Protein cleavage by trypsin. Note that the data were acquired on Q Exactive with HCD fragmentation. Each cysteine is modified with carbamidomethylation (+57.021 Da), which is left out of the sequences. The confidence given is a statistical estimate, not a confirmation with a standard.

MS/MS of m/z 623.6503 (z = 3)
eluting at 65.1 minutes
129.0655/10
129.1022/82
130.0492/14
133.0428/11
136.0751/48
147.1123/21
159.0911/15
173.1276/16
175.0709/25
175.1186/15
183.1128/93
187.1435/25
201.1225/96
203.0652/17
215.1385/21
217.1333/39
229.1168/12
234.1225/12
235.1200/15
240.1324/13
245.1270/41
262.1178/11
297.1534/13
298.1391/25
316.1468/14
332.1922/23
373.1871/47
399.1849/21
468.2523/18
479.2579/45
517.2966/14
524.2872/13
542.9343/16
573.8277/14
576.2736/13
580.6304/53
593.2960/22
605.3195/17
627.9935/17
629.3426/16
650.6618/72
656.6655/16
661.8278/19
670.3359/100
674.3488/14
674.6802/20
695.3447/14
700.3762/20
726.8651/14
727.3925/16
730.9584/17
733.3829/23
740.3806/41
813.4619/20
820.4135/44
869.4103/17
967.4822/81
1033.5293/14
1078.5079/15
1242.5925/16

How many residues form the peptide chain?
15 amino acid residues.

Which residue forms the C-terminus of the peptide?
Lysine, written K.

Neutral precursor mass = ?
1867.929 Da, which is the difference m/z − 1.00728 multiplied by 3.

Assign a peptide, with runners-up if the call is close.
DSLTLPFQFSSEK[GG]QK [very high, 98%]

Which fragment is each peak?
[(147.1123, "y1"), (733.3829, "y5"), (820.4135, "y6"), (967.4822, "y7"), (1242.5925, "y9"), (670.3359, "y10++"), (726.8651, "y11++"), (203.0652, "b2"), (316.1468, "b3"), (129.1022, "y1-H2O"), (1078.5079, "y8-NH3"), (661.8278, "y10-NH3++"), (298.1391, "b3-H2O"), (399.1849, "b4-H2O"), (175.0709, "a2"), (373.1871, "internal PFQ")]

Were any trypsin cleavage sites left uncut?
No, none.

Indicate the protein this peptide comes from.
Elongator complex protein 5 (Elp5, Q99L85), residues 251 to 265.

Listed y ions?
y1, y5, y6, y7, y9, y10 and y11.

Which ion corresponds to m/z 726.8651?
The annotation at m/z 726.8651 is y11++, which stands for the last 11 residues (LPFQFSSEKQK), charge 2+.